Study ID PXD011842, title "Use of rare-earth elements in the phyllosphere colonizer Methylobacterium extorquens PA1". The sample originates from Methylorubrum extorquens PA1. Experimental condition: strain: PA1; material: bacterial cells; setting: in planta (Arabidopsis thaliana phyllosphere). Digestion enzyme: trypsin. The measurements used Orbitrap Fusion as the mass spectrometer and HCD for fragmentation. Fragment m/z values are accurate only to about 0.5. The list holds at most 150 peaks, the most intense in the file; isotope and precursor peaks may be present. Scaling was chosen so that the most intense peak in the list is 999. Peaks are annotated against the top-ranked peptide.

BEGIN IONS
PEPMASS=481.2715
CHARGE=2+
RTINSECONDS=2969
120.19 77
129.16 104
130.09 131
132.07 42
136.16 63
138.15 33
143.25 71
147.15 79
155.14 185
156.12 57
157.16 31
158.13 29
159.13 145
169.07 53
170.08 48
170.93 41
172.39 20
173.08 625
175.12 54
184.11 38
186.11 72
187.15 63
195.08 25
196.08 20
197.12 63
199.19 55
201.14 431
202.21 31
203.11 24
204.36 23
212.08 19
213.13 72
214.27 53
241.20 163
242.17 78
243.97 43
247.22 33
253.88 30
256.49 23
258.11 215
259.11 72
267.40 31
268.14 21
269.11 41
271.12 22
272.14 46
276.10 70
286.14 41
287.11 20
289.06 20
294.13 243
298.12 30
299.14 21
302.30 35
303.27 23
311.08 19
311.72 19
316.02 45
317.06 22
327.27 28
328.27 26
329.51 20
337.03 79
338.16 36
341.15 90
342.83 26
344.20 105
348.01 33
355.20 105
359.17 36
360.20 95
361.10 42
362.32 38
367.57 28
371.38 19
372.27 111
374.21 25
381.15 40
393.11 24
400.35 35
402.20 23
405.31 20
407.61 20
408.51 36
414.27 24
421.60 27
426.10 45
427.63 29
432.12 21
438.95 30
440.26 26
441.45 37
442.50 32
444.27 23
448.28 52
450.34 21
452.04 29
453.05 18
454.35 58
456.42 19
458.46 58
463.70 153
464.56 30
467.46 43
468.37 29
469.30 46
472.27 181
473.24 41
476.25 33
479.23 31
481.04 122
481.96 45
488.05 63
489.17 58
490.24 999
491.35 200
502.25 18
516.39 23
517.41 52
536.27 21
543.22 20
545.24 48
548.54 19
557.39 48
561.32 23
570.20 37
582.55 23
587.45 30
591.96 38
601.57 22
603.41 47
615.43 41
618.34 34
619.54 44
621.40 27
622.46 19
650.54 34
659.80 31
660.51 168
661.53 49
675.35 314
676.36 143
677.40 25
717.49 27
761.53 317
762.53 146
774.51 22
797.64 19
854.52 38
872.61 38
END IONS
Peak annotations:
147.15,y1
294.13,y2
490.24,y4
603.41,y5
660.51,y6
761.53,y7
201.14,b2
359.17,b4
129.16,y1-H2O
130.09,y1-NH3
372.27,y7-H2O++
341.15,b4-H2O
173.08,a2
120.19,F immonium
491.35,y4 isotope
661.53,y6 isotope
762.53,y7 isotope
Best candidate: AETGIPVFK (very high, 99%)
PTMs: none
Chemical formula: C45H72N10O13
Calculated monoisotopic mass: 960.5280 Da
Precursor error: +0.4 ppm
Explained intensity: 38%